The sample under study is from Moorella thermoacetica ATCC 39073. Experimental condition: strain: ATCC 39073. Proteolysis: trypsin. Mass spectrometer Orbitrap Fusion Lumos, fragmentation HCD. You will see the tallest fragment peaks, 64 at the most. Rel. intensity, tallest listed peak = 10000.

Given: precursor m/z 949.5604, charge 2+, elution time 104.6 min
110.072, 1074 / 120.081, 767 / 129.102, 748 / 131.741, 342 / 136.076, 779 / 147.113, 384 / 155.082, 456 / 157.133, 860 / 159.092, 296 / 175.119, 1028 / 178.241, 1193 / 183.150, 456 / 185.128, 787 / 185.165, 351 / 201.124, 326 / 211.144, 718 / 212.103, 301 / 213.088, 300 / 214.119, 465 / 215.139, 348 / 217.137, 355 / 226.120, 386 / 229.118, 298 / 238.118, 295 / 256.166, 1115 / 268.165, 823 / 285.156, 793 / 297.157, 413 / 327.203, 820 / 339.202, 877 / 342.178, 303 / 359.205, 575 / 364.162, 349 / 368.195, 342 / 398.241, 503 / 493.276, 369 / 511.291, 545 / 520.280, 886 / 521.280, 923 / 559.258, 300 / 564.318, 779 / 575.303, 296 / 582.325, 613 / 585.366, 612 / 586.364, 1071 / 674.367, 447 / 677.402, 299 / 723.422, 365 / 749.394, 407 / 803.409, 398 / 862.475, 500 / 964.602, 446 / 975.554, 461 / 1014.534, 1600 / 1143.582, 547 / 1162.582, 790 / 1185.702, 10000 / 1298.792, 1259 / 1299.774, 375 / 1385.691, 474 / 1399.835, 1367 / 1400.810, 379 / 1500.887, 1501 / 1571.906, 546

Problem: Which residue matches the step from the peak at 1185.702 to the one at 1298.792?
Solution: Peak-to-peak difference 113.090; matches leucine or isoleucine (L/I), residue mass 113.084.

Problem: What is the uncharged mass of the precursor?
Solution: Evaluating 2 × (m/z − 1.00728) gives 1897.106 Da.

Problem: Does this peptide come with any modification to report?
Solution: None.

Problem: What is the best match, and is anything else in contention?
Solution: AIAAATTLPIILYNIPSR
How sure: 0.99

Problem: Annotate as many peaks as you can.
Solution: 136.076 [imm Y] | 157.133 [a(2)] | 175.119 [y(1)] | 183.150 [int. LP-CO] | 185.128 [b(2)] | 211.144 [int. LP] | 214.119 [int. AAA] | 215.139 [int. TL] | 256.166 [b(3)] | 327.203 [b(4)] | 342.178 [y(3)-NH3] | 359.205 [y(3)] | 398.241 [b(5)] | 582.325 [b(7)-H2O] | 749.394 [y(6)] | 862.475 [y(7)] | 975.554 [y(8)] | 1185.702 [y(10)] | 1298.792 [y(11)] | 1399.835 [y(12)] | 1500.887 [y(13)] | 1571.906 [y(14)]

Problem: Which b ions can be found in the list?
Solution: b2, b3, b4 and b5.

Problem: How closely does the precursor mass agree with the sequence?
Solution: A theoretical m/z of 949.5591 puts the error at +1.3 ppm.

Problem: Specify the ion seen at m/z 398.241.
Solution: The m/z 398.241 peak is b(5), meaning the first 5 residues (AIAAA), charge 1+.